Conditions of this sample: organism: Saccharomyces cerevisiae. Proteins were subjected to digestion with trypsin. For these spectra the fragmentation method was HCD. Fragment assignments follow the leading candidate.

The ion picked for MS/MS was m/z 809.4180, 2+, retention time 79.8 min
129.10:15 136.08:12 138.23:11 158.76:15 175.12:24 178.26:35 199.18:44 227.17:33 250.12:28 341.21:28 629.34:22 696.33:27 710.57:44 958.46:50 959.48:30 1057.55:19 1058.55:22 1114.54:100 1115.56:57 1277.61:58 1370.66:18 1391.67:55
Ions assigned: {"136.08": "imm(Y)", "175.12": "y1+", "199.18": "a2+", "227.17": "b2+", "341.21": "b3+", "629.34": "y4+", "696.33": "y11++", "958.46": "y7+", "1114.54": "y9+", "1277.61": "y10+", "1391.67": "y11+"}
Interpretation: LLNYGVDDVYYKR (99%)
Mods: none; Formula: C75H112N18O22; Theoretical neutral mass: 1616.8199 Da; Error: +1.0 ppm; Backbone bonds with an ion: 6 of 12; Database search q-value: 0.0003; Order taken from the database: G5-V6, D7-V9, Y10-K12